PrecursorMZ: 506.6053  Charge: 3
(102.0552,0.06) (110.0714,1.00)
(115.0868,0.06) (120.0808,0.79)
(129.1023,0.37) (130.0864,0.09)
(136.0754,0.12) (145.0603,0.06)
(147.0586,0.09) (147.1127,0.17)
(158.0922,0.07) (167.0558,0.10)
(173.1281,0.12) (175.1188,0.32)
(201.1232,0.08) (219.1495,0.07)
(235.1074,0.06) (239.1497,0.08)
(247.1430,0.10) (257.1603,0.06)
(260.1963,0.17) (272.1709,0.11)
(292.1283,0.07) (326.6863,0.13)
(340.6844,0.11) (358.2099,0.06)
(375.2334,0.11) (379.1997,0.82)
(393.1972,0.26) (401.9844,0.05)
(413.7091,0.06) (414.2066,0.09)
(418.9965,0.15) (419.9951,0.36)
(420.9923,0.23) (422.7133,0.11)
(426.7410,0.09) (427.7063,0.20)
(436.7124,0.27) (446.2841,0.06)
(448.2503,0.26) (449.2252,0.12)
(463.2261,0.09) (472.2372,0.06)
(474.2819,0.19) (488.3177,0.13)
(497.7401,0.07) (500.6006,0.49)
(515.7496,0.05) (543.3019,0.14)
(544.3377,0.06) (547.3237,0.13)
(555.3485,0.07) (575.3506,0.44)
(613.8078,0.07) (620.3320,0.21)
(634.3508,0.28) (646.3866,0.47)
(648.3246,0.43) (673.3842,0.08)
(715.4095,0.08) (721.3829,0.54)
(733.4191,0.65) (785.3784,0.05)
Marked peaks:
110.0714	Imm-H
120.0808	b(2)-NH3++
733.4191	y(7)
500.6006	parent-H2O+++
646.3866	y(6)
575.3506	y(5)
648.3246	b(5)
175.1188	y(1)
436.7124	b(7)++
393.1972	b(6)++
620.3320	a(5)
427.7063	b(7)-H2O++
474.2819	b(4)
488.3177	y(4)
173.1281	internal-SL-CO
375.2334	y(3)
463.2261	b(8)-H2O++
426.7410	y(8)-H2O++
239.1497	b(2)-NH3
715.4095	y(7)-H2O
201.1232	internal-SL
158.0922	y(1)-NH3
613.8078	b(11)-H2O++
446.2841	a(4)
257.1603	y(2)-NH3
358.2099	y(3)-NH3
515.7496	b(9)++
Candidate: VRFAC[+71.0371]HSASLTVR - 0.75
Precursor neutral mass: 1516.794 Da

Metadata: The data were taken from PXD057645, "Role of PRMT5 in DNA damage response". Sample organism: Homo sapiens. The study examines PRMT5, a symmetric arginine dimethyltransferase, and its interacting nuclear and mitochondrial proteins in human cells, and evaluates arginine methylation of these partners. Proteolysis: trypsin. Peptides were fragmented with HCD and the spectra were recorded on Orbitrap Exploris 240.